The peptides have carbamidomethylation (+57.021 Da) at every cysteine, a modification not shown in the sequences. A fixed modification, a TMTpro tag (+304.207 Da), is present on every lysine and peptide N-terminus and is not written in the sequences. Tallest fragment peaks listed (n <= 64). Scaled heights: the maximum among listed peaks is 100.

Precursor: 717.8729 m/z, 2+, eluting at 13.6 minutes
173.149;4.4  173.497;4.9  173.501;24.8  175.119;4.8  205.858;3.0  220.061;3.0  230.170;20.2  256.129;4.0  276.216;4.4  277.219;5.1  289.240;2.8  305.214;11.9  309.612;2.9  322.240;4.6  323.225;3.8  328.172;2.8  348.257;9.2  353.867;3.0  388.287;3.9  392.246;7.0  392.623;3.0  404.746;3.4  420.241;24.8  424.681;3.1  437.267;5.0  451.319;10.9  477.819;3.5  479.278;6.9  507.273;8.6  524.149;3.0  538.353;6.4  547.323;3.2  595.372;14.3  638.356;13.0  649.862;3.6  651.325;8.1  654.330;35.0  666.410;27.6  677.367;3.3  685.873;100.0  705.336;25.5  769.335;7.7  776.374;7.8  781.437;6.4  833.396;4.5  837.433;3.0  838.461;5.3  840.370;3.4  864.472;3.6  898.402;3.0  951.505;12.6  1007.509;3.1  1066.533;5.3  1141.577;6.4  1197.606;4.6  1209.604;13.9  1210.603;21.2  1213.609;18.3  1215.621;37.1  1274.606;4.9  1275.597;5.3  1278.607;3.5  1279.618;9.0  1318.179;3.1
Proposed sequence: DSM[Oxidation]DAGSK [confident, 99%]
Mods: oxidation on M3; Calculated mass: 1433.7317 Da; Explained intensity: 46%; Bond coverage: 7 of 7; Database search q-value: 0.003; From protein: Protein FAM136A (Fam136a, B0BN94); Protein positions: 92-99; Protein's organism: Rattus norvegicus; Residues the ladder does not order: none
Marked peaks:
| m/z | ion |
|---|---|
| 305.214 | whole tag |
| 392.246 | a1 |
| 420.241 | b1 |
| 451.319 | y1 |
| 479.278 | a2 |
| 507.273 | b2 |
| 538.353 | y2 |
| 595.372 | y3 |
| 666.410 | y4 |
| 685.873 | prec-CH4SO(2+) |
| 705.336 | b4-CH4SO |
| 769.335 | b4 |
| 776.374 | b5-CH4SO |
| 781.437 | y5 |
| 833.396 | b6-CH4SO |
| 840.370 | b5 |
| 864.472 | y6-CH4SO |
| 951.505 | y7-CH4SO |

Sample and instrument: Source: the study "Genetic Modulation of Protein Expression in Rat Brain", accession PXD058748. Sample source (organism): Rattus norvegicus. Sample details: material: whole brain. enzyme=trypsin. Fragmentation was carried out by HCD, with Orbitrap Fusion as the instrument.